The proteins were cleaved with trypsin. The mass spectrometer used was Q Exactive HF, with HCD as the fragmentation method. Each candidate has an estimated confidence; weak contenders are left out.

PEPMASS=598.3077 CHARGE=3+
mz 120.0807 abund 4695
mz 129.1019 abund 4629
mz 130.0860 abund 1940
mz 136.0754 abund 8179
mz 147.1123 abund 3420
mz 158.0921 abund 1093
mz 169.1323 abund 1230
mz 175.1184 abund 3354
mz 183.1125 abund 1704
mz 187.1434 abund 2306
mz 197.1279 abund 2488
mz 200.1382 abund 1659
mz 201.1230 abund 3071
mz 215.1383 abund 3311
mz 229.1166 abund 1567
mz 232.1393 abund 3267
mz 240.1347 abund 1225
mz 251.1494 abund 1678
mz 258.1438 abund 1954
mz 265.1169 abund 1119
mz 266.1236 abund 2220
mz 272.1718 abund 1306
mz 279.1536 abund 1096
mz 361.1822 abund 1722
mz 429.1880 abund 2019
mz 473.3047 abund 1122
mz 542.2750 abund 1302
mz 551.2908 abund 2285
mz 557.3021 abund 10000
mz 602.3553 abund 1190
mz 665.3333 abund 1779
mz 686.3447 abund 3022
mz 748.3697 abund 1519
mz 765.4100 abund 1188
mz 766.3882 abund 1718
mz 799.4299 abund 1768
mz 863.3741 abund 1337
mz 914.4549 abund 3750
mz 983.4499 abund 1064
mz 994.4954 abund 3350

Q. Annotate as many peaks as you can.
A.
y1-NH3 158.0921
internal PV-CO 169.1323
y1 175.1184
internal TL-CO 187.1434
internal PV 197.1279
internal LD-CO 201.1230
internal TL 215.1383
internal LD 229.1166
y2 232.1393
b2 251.1494
y5^2 279.1536
y3 361.1822
b6 551.2908
y5 557.3021
b7 665.3333
y6 686.3447
b8-H2O 748.3697
b8 766.3882
y7 799.4299
y8 914.4549
b10 994.4954

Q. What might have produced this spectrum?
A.
#1 IHGSGVNTLDIEPVEGR, 99%

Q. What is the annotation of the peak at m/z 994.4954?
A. m/z 994.4954, ion b10, the first 10 residues (IHGSGVNTLD), charge 1+.

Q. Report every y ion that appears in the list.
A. y1, y2, y3, y5, y6, y7 and y8.

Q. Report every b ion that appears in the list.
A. b2, b6, b7, b8 and b10.

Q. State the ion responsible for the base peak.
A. The peak at m/z 557.3021 belongs to y5, i.e. the last 5 residues (PVEGR), charge 1+.